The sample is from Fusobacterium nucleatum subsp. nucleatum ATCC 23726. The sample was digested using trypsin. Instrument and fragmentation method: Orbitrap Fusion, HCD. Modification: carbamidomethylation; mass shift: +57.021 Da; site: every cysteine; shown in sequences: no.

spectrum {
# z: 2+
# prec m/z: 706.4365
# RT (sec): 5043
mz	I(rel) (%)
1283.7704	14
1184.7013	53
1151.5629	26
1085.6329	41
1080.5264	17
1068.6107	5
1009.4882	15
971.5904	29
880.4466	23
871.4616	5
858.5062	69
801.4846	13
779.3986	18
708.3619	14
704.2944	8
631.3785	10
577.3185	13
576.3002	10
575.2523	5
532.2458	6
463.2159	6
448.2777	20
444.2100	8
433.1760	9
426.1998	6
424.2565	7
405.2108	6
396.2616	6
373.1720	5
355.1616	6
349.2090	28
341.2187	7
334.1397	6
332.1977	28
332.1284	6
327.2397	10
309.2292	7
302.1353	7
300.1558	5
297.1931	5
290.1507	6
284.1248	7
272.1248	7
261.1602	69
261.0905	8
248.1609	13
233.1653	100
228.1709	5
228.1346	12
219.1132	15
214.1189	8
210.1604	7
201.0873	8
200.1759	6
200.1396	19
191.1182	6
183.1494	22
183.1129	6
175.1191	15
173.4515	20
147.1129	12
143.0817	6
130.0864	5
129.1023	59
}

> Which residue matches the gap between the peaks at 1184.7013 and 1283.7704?
Observed difference: 99.0691. Matching residue: valine (V). Residue mass: 99.0684.

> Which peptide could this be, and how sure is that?
KVVNLGGILITER (near certain, 99%)

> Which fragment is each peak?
{"y1": 175.1191, "a2": 200.1759, "b2-H2O": 210.1604, "int(LGG)": 228.1346, "b2": 228.1709, "b6-H2O^2": 297.1931, "b3-H2O": 309.2292, "b3": 327.2397, "int(LGGI)": 341.2187, "y3": 405.2108, "b4-NH3": 424.2565, "y5": 631.3785, "y7": 801.4846, "y8": 858.5062, "y9": 971.5904, "y10-NH3": 1068.6107, "y10": 1085.6329, "y11": 1184.7013, "y12": 1283.7704}
Probable second peptide in the scan: LFAAETAMEVTTK, charge 2, m/z 706.36; its peaks: y1 147.1129, y2 248.1609, b2 261.1602, b3 332.1977, y3 349.2090, y4 448.2777, y5 577.3185, y6 708.3619, y7 779.3986, y8 880.4466, y9 1009.4882, y10 1080.5264, y11 1151.5629